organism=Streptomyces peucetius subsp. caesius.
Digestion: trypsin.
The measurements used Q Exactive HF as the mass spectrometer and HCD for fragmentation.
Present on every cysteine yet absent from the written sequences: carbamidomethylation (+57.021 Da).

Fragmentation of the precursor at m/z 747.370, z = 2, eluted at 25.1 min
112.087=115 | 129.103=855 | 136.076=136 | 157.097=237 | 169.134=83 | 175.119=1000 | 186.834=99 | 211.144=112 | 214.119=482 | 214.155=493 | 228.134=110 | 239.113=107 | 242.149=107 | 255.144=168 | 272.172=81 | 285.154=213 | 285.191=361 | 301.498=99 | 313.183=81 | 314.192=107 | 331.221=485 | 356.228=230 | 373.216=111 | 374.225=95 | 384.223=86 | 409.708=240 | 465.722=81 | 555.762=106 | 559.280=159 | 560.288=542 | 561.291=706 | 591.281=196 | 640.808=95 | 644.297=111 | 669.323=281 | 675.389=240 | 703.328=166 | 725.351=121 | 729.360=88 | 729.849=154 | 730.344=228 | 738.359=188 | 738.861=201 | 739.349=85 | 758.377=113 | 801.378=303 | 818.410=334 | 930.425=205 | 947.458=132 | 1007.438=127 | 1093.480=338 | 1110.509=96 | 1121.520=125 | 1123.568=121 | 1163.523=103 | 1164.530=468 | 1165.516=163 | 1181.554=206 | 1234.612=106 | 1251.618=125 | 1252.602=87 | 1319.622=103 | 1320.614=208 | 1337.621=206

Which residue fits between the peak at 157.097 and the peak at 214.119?
That is a gap of 57.022, so it matches glycine (G) (residue mass 57.021).

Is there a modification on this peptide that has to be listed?
No, none to report.

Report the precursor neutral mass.
The neutral mass is 1492.725 Da, from (m/z − 1.00728) × 2.

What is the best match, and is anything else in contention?
GVGVAYEGAETERR
Conf.: confident
Other contenders: nothing close

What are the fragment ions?
112.087 = R-17 immonium, 129.103 = a2, 136.076 = Y immonium, 157.097 = b2, 175.119 = y1, 214.119 = b3, 228.134 = internal GVA, 285.191 = a4, 313.183 = b4, 314.192 = y2-17, 331.221 = y2, 356.228 = a5, 384.223 = b5, 409.708 = y7^2+, 465.722 = y8-17^2+, 555.762 = y9^2+, 591.281 = y10^2+, 640.808 = y11^2+, 669.323 = y12^2+, 738.359 = p-18^2+, 738.861 = p-17^2+, 801.378 = y7-17, 818.410 = y7, 930.425 = y8-17, 947.458 = y8, 1093.480 = y9-17, 1110.509 = y9, 1163.523 = b12, 1164.530 = y10-17, 1181.554 = y10, 1319.622 = b13, 1320.614 = y12-17